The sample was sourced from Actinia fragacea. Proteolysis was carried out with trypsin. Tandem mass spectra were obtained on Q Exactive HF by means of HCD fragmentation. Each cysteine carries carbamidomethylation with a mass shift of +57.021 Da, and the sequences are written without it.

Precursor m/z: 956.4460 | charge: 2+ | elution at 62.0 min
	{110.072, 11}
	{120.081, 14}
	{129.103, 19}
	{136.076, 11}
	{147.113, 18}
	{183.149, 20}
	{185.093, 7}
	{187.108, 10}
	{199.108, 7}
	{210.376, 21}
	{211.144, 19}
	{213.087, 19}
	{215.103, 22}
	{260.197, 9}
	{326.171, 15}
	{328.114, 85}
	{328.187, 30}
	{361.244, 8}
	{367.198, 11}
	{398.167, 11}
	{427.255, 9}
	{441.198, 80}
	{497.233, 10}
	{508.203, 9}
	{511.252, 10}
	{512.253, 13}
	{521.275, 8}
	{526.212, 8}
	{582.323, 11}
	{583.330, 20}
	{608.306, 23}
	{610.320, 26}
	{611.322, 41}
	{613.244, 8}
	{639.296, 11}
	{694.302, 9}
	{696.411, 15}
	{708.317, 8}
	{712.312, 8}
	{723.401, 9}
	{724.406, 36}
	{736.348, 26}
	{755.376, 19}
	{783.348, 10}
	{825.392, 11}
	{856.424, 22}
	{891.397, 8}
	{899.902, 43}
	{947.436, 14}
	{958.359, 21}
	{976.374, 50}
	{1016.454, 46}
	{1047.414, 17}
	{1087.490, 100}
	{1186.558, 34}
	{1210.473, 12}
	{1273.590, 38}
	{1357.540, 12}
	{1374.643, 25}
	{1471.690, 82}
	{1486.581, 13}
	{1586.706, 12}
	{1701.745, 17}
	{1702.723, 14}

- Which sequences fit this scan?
  LPDDPTSVACTFSCTLK (prob. 0.99)

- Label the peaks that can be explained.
  147.113 y1 | 260.197 y2 | 361.244 y3 | 521.275 y4 | 608.306 y5 | 755.376 y6 | 856.424 y7 | 1016.454 y8 | 1087.490 y9 | 1186.558 y10 | 1273.590 y11 | 1374.643 y12 | 1471.690 y13 | 736.348 y13 2+ | 1586.706 y14 | 1701.745 y15 | 899.902 y16 2+ | 211.144 b2 | 326.171 b3 | 441.198 b4 | 639.296 b6 | 825.392 b8 | 129.103 y1-H2O | 891.397 y16-NH3 2+ | 708.317 b7-H2O | 183.149 a2 | 947.436 parent-H2O 2+ | 185.093 int. PD-CO | 187.108 int. SV | 199.108 int. PT | 213.087 int. PD | 328.114 int. PDD | 526.212 int. PDDPT | 613.244 int. PDDPTS | 120.081 Imm-F